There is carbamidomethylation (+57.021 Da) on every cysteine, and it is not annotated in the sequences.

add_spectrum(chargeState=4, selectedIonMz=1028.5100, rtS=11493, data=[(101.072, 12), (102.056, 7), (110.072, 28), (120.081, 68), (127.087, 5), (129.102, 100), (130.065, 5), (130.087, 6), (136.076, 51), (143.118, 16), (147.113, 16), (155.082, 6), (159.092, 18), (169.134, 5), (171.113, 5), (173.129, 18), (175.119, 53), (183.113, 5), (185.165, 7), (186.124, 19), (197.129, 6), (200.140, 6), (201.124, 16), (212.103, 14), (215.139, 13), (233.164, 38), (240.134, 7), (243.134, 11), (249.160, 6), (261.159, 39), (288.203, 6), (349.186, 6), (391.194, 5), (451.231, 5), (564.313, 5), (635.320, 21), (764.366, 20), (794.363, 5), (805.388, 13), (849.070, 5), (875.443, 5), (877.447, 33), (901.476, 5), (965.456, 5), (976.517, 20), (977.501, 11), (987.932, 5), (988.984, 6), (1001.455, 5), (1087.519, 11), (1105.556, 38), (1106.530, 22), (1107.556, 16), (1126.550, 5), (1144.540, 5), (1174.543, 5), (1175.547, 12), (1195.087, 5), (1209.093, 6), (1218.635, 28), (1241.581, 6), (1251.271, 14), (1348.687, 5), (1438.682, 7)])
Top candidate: IFVGGIKEDTEEHHLRDYFEQYGKIEVIEIMTDR isolated at M+1
Match confidence: weak
Runners-up: IFVGGIKEDTEEHHLRDYFEQ(deam)YGKIEVIEIMTDR (very weak)
Interpreted peaks for the first candidate:
  101.072 imm(Q)
  102.056 imm(E)
  110.072 imm(H)
  120.081 imm(F)
  136.076 imm(Y)
  143.118 GI-CO internal
  171.113 GI internal
  175.119 y1+
  186.124 GK internal
  215.139 IE-CO internal
  233.164 a2+
  243.134 IE internal
  261.159 b2+
  349.186 YGK internal
  391.194 y3+
  635.320 y5+
  764.366 y6+
  877.447 y7+
  976.517 y8+
  977.501 y16-NH3++
  988.984 b17++
  1105.556 y9+
  1218.635 y10+
  1438.682 b13-NH3+

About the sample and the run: The sample was sourced from Homo sapiens. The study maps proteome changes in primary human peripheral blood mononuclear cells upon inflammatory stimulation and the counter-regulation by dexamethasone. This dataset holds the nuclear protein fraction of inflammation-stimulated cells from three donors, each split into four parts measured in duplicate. Sample conditions: material: peripheral blood mononuclear cells; treatment: inflammatory stimulation; extract: nuclear proteins; method: Q Exactive LC-MS/MS. The proteins underwent trypsin digestion. The method of fragmentation was HCD.